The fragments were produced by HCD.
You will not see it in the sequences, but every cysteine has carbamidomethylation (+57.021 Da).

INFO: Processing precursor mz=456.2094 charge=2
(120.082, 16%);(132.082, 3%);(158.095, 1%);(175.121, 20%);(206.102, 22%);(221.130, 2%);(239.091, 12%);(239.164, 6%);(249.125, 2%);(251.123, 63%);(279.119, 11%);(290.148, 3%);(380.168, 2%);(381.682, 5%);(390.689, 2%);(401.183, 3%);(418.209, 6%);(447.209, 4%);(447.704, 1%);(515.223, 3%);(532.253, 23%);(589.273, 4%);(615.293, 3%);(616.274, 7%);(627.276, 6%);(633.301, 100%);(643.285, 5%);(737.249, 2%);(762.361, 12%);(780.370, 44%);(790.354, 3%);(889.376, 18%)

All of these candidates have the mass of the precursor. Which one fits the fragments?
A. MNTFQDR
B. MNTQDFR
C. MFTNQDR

C, peptide MFTNQDR.

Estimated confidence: 99%
Annotated peaks:
y5: 633.301
a2: 251.123
y6: 780.370
y4: 532.253
y1: 175.121
F immonium: 120.082
y6-H2O: 762.361
b2: 279.119
y5-NH3: 616.274
y3: 418.209
y6-H2O(2+): 381.682
parent-H2O(2+): 447.209
y2: 290.148
y4-NH3: 515.223
y3-NH3: 401.183
y5-H2O: 615.293
int(FT): 249.125
y6(2+): 390.689
int(FT-CO): 221.130
b3: 380.168
y1-NH3: 158.095